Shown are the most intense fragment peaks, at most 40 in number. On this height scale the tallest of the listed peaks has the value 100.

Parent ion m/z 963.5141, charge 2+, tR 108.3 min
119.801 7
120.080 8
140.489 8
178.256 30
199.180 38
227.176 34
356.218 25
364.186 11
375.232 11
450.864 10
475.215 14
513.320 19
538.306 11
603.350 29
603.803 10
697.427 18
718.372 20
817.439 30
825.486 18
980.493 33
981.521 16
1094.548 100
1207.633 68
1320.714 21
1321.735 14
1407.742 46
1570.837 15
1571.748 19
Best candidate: LLEYSLLNYVDVEISR (99%)
Mods: none
Elemental formula: C88H140N20O28
Calculated mass: 1925.0146 Da
Mass error: -0.5 ppm
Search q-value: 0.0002
Measured neutral mass: 1925.014 Da
Annotation: 199.180: a2; 227.176: b2; 356.218: b3; 364.186: int(YSL); 375.232: y3; 603.350: y5; 718.372: y6; 817.439: y7; 980.493: y8; 1094.548: y9; 1207.633: y10; 1320.714: y11; 1407.742: y12; 1570.837: y13

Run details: The sample: organism: Saccharomyces cerevisiae. Digestion protease: trypsin. How were the ions fragmented? By HCD.